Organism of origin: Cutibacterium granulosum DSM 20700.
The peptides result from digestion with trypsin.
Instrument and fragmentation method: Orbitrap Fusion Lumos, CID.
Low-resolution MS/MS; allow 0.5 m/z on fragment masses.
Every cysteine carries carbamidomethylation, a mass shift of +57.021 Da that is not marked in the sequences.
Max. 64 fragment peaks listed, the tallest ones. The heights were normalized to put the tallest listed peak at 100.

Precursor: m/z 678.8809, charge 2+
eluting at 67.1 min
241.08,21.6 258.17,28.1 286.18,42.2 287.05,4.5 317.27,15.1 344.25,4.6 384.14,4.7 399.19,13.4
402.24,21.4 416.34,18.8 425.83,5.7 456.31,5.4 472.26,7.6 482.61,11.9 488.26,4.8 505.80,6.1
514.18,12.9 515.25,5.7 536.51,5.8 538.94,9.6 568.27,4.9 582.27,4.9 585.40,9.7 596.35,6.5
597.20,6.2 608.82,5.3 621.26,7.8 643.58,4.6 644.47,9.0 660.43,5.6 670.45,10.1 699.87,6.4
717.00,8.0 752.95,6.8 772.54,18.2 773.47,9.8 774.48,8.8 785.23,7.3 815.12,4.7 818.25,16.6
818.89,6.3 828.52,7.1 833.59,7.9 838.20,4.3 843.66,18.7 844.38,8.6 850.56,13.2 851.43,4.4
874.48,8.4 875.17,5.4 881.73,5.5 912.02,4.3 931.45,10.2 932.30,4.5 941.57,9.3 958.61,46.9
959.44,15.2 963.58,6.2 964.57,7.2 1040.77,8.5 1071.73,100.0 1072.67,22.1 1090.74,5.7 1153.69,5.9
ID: WVIDAQDIVLGK 0.99
Explained intensity: 52%
Bond coverage: 8 of 11
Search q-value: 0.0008
Observed mass: 1355.747 Da
Cleavage: one end was not made by the enzyme
Stretches of unproven order: W1-V2, L10-K12
Annotation:
m/z 1071.73: y10
m/z 958.61: y9
m/z 286.18: b2
m/z 258.17: a2
m/z 1072.67: y10 M+1
m/z 416.34: y4
m/z 843.66: y8
m/z 772.54: y7
m/z 959.44: y9 M+1
m/z 317.27: y3
m/z 399.19: b3
m/z 773.47: y7 M+1
m/z 585.40: b5
m/z 941.57: b8
m/z 644.47: y6
m/z 828.52: b7
m/z 536.51: y10++